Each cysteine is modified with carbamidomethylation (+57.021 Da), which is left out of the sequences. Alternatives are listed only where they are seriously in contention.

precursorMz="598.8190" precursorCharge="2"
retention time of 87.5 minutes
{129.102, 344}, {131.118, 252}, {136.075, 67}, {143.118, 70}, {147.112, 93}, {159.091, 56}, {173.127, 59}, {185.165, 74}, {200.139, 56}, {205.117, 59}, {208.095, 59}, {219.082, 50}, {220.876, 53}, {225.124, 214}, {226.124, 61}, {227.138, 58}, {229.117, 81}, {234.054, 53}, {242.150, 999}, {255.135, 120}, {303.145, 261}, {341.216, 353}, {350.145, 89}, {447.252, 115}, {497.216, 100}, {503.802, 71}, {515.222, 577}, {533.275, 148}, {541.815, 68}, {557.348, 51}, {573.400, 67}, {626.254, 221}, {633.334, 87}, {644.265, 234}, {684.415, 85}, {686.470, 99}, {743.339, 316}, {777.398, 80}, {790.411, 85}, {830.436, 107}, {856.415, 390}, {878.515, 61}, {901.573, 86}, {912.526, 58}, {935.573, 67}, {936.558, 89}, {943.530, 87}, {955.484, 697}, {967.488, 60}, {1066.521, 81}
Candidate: IQVLVEPDHF [0.99]
PTMs: none; Elemental formula: C56H85N13O16; Backbone bonds with an ion: 6 of 9; Observed mass: 1195.623 Da
Fragment assignments:
ion	m/z
b2	242.15
y8	955.48
y4	515.22
y7	856.42
b3	341.22
y6	743.34
y2	303.15
y5	644.27
y5-H2O	626.25
b2-NH3	225.12
y4-H2O	497.22
int PDH	350.15
int VE	229.12
y9-NH3	1066.52

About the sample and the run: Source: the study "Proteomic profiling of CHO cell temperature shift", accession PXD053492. The specimen is from Cricetulus griseus. The sample: strain: CHO-K1 (monoclonal antibody producing); material: cells; medium: SFM-II; treatment: temperature shift to 31 °C. Peptides were produced with trypsin as the protease. MS/MS on Orbitrap Eclipse, fragmentation by HCD.